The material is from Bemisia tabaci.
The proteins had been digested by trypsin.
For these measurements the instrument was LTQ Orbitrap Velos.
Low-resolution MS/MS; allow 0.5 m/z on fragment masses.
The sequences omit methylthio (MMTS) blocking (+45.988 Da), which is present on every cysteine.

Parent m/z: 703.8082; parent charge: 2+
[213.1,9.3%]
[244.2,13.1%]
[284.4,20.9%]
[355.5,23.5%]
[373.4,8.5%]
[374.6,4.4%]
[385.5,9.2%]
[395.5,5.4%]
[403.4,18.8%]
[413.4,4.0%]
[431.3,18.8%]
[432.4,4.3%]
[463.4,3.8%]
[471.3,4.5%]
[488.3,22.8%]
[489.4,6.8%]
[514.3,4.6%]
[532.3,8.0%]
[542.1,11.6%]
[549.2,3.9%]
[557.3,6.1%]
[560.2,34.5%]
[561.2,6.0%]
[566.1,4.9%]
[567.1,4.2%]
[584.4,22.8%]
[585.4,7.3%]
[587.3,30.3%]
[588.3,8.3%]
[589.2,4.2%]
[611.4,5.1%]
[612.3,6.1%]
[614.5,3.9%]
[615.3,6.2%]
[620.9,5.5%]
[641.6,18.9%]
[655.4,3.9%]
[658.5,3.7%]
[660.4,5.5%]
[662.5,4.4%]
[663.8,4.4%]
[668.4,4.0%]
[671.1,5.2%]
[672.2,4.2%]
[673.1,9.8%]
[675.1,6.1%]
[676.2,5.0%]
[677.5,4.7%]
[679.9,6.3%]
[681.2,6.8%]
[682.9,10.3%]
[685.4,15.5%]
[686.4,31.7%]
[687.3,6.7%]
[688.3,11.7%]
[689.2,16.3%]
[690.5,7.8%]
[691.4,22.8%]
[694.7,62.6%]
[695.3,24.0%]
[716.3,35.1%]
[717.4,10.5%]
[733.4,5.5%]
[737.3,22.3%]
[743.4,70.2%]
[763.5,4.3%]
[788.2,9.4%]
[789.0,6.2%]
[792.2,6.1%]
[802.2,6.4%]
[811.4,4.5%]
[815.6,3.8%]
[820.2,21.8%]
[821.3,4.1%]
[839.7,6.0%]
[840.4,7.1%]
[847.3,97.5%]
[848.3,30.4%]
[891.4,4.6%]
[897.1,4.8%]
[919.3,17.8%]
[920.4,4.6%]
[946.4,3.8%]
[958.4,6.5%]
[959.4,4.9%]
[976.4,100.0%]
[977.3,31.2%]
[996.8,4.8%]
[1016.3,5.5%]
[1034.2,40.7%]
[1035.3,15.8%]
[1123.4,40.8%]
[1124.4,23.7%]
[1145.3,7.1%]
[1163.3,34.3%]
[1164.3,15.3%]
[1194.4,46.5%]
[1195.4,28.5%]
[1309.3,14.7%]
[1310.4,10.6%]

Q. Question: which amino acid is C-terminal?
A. The residue is lysine (K).

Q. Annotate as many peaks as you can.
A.
y8 976.4
y7 847.3
precursor-H2O^2 694.7
y10 1194.4
y9 1123.4
b9 1034.2
y6 716.3
b5 560.2
b10 1163.3
y8 iso1 977.3
y7 iso1 848.3
y5 587.3
y10 iso1 1195.4
y9 iso1 1124.4
b6 691.4
y4 488.3
b7 820.2
b4 431.3
b8 919.3
b9 iso1 1035.3
b10 iso1 1164.3
y11 1309.3
y2 244.2
b5-H2O 542.1
y11 iso1 1310.4
y6 iso1 717.4
b6-H2O 673.1
b2 213.1
y5 iso1 588.3
a5 532.3
b10-H2O 1145.3
y4 iso1 489.4
y8-H2O 958.4
b7-H2O 802.2
b5 iso1 561.2
b9-H2O 1016.3
a8 891.4
b8 iso1 920.4
b4 iso1 432.4
b7 iso1 821.3

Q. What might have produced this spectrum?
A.
* PDAFEMEVDEPK [secure]